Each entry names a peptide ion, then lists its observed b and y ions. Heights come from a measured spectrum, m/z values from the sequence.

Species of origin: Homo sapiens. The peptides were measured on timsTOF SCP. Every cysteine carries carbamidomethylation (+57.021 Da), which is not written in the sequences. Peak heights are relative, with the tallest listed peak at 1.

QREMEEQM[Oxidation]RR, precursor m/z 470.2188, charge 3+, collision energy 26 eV
303.661 : 0.857 [y(4)^2]
368.182 : 0.762 [y(5)^2]
414.210 : 0.877 [b(3)]
432.703 : 1.000 [y(6)^2]
545.250 : 0.694 [b(4)]
562.745 : 0.789 [y(8)^2]
674.293 : 0.320 [b(5)]
803.335 : 0.252 [b(6)]
1078.429 : 0.401 [b(8)]

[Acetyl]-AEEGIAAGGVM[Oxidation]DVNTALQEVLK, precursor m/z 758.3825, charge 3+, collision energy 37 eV
243.098 : 0.289 [b(2)]
260.197 : 0.174 [y(2)]
359.265 : 0.246 [y(3)]
372.140 : 0.167 [b(3)]
429.162 : 1.000 [b(4)]
488.308 : 0.125 [y(4)]
508.293 : 0.192 [y(9)^2]
542.246 : 0.443 [b(5)]
613.283 : 0.158 [b(6)]
616.366 : 0.289 [y(5)]
684.320 : 0.209 [b(7)]
688.858 : 0.092 [y(12)^2]
729.451 : 0.282 [y(6)]
738.392 : 0.119 [y(13)^2]
741.341 : 0.088 [b(8)]
766.903 : 0.216 [y(14)^2]
795.414 : 0.159 [y(15)^2]
798.363 : 0.209 [b(9)]
800.488 : 0.367 [y(7)]
830.932 : 0.247 [y(16)^2]
866.451 : 0.297 [y(17)^2]
901.535 : 0.089 [y(8)]
951.504 : 0.140 [y(19)^2]
1015.578 : 0.109 [y(9)]
1080.546 : 0.152 [y(21)^2]
1114.647 : 0.115 [y(10)]
1229.674 : 0.013 [y(11)]
1376.709 : 0.085 [y(12)]

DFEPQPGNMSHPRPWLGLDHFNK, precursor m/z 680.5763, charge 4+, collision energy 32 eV
263.103 : 0.568 [b(2)]
392.145 : 0.727 [b(3)]
408.224 : 0.446 [y(3)]
545.283 : 0.439 [y(4)]
740.396 : 1.000 [y(12)^2]
830.416 : 0.741 [y(7)]
1003.494 : 0.662 [y(17)^2]
1052.021 : 0.834 [y(18)^2]

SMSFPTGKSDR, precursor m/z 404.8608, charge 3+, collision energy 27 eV
219.080 : 0.584 [b(2)]
290.146 : 0.216 [y(2)]
377.178 : 0.325 [y(3)]
380.701 : 0.593 [y(7)^2]
497.751 : 0.043 [y(9)^2]
505.273 : 0.550 [y(4)]
562.294 : 0.411 [y(5)]
663.342 : 0.299 [y(6)]
760.395 : 1.000 [y(7)]
1038.456 : 0.299 [b(10)]

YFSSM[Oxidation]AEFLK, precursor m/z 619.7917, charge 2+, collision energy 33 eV
260.197 : 0.607 [y(2)]
311.139 : 0.795 [b(2)]
398.171 : 0.402 [b(3)]
407.265 : 0.521 [y(3)]
536.308 : 0.564 [y(4)]
607.345 : 0.598 [y(5)]
632.238 : 0.222 [b(5)]
754.380 : 0.607 [y(6)]
832.318 : 0.906 [b(7)]
841.412 : 1.000 [y(7)]
928.444 : 0.539 [y(8)]
1075.513 : 0.598 [y(9)]

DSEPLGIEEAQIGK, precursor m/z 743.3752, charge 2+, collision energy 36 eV
332.109 : 1.000 [b(3)]
429.162 : 0.979 [b(4)]
445.277 : 0.423 [y(4)]
516.314 : 0.701 [y(5)]
542.246 : 0.680 [b(5)]
599.267 : 1.000 [b(6)]
645.357 : 0.443 [y(6)]
712.351 : 0.660 [b(7)]
774.399 : 0.917 [y(7)]
841.394 : 0.845 [b(8)]
887.483 : 0.825 [y(8)]
944.505 : 0.773 [y(9)]
970.436 : 0.598 [b(9)]
1057.589 : 0.361 [y(10)]
1154.642 : 0.217 [y(11)]
1169.532 : 0.835 [b(11)]

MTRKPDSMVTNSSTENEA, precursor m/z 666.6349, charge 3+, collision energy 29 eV
333.140 : 0.617 [y(3)]
462.183 : 0.617 [y(4)]
474.225 : 0.623 [b(8)^2]
523.760 : 0.649 [b(9)^2]
563.231 : 0.112 [y(5)]
574.284 : 0.559 [b(10)^2]
631.305 : 0.697 [b(11)^2]
718.337 : 0.654 [b(13)^2]
729.371 : 0.516 [b(6)]
768.861 : 0.532 [b(14)^2]
833.382 : 1.000 [b(15)^2]
890.404 : 0.500 [b(16)^2]
947.444 : 0.324 [b(8)]
954.925 : 0.356 [b(17)^2]

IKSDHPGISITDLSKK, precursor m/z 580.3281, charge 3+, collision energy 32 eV
242.186 : 0.290 [b(2)]
275.208 : 0.336 [y(2)]
339.682 : 0.355 [b(6)^2]
362.240 : 0.351 [y(3)]
368.193 : 0.448 [b(7)^2]
444.245 : 0.143 [b(4)]
446.261 : 0.077 [y(8)^2]
468.251 : 0.340 [b(9)^2]
475.324 : 0.390 [y(4)]
524.793 : 0.479 [b(10)^2]
531.314 : 0.606 [y(10)^2]
579.840 : 0.784 [y(11)^2]
581.304 : 1.000 [b(5)]
590.351 : 0.672 [y(5)]
632.830 : 0.340 [b(12)^2]
648.370 : 0.324 [y(12)^2]
678.357 : 0.158 [b(6)]
689.372 : 0.390 [b(13)^2]
691.398 : 0.205 [y(6)]
705.883 : 0.301 [y(13)^2]
735.378 : 0.216 [b(7)]
749.399 : 0.869 [y(14)^2]
804.483 : 0.351 [y(7)]
813.446 : 0.386 [y(15)^2]
848.462 : 0.255 [b(8)]
891.515 : 0.417 [y(8)]
935.495 : 0.290 [b(9)]
1004.599 : 0.166 [y(9)]
1061.620 : 0.251 [y(10)]
1158.673 : 0.158 [y(11)]

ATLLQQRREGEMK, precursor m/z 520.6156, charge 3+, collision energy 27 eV
278.153 : 0.681 [y(2)]
375.184 : 0.716 [y(6)^2]
517.264 : 0.302 [y(8)^2]
548.815 : 0.394 [b(9)^2]
637.835 : 0.440 [y(10)^2]
641.847 : 1.000 [b(11)^2]
694.377 : 0.624 [y(11)^2]
707.367 : 0.358 [b(12)^2]
744.901 : 0.447 [y(12)^2]

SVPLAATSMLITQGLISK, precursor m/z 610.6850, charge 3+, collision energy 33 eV
347.229 : 1.000 [y(3)]
517.334 : 0.560 [y(5)]
645.393 : 0.780 [y(6)]
727.398 : 0.330 [b(8)]
746.441 : 0.514 [y(7)]
1190.681 : 0.440 [y(11)]

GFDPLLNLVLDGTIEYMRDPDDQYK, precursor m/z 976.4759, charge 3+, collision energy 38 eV
320.124 : 0.429 [b(3)]
417.177 : 0.322 [b(4)]
643.345 : 1.000 [b(6)]
730.312 : 0.717 [y(11)^2]
757.388 : 0.458 [b(7)]
765.341 : 0.339 [y(6)]
870.472 : 0.378 [b(8)]
979.944 : 0.508 [y(16)^2]
1029.478 : 0.119 [y(17)^2]